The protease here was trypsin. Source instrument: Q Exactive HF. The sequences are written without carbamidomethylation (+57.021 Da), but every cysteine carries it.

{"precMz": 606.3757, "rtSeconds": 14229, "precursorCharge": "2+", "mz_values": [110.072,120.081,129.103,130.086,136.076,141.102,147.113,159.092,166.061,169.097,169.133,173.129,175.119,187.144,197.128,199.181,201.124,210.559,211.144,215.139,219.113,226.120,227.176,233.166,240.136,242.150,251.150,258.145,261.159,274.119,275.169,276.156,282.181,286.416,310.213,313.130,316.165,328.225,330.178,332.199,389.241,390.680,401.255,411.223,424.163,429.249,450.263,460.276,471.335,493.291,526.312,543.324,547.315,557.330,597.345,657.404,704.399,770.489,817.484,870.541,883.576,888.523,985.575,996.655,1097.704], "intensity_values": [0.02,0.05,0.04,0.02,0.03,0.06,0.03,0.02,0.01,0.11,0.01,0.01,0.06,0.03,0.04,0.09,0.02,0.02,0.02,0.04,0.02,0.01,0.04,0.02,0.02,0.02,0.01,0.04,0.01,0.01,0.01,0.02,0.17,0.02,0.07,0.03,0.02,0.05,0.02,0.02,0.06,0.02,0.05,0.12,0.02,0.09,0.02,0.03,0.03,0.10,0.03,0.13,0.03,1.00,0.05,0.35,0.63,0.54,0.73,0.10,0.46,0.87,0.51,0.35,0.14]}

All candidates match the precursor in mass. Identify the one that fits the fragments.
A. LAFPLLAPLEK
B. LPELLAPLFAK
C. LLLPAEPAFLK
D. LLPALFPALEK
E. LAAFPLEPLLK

D fits best.

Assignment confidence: secure, 99%
Ions assigned: y1+ (147.113) | y2+ (276.156) | y3+ (389.241) | y4+ (460.276) | y5+ (557.330) | y6+ (704.399) | y7+ (817.484) | y8+ (888.523) | y9+ (985.575) | y9++ (493.291) | b2+ (227.176) | y1-H2O+ (129.103) | y1-NH3+ (130.086) | y2-H2O+ (258.145) | a2+ (199.181) | int PA-CO (141.102) | int PA (169.097) | int LP (211.144) | int LF-CO (233.166) | int LF (261.159) | int LPA (282.181) | int FPA (316.165) | int ALF (332.199) | int PALE (411.223) | int PALF (429.249) | int PALFPA (597.345) | imm F (120.081)